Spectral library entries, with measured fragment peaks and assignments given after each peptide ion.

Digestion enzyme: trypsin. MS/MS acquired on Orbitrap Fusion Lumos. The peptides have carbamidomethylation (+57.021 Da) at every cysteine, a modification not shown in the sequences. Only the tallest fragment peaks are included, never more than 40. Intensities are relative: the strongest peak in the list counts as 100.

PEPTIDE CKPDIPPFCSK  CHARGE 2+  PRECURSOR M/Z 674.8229
[
- 129.1020 (54) = y1-H2O
- 133.0427 (7) = a1
- 136.0755 (7)
- 147.1127 (10) = y1
- 175.1185 (14)
- 197.1282 (10)
- 213.0870 (10)
- 215.1389 (25)
- 226.1192 (5)
- 260.1961 (5)
- 270.1084 (6)
- 271.1217 (15) = b2-H2O
- 272.1064 (14) = b2-NH3
- 276.1663 (16)
- 289.1320 (9) = b2
- 326.1713 (7) = internal PDI
- 388.2903 (5)
- 394.1745 (8) = y3
- 449.2384 (8)
- 487.2569 (6)
- 499.2958 (7)
- 559.2731 (5)
- 607.2542 (10)
- 638.2964 (17) = y5
- 656.3616 (6)
- 705.3713 (16)
- 717.3349 (8) = y6-H2O
- 735.3466 (100) = y6
- 777.4075 (11)
- 787.3917 (5)
- 848.4385 (35) = y7
- 899.4608 (7)
- 919.4803 (21)
- 980.5289 (13)
- 990.5179 (12)
- 1060.5112 (22) = y9
- 1061.5278 (12)
- 1105.5457 (16)
- 1330.6992 (30)
- 1348.7224 (65)
]
Assignment confidence: near certain, 99%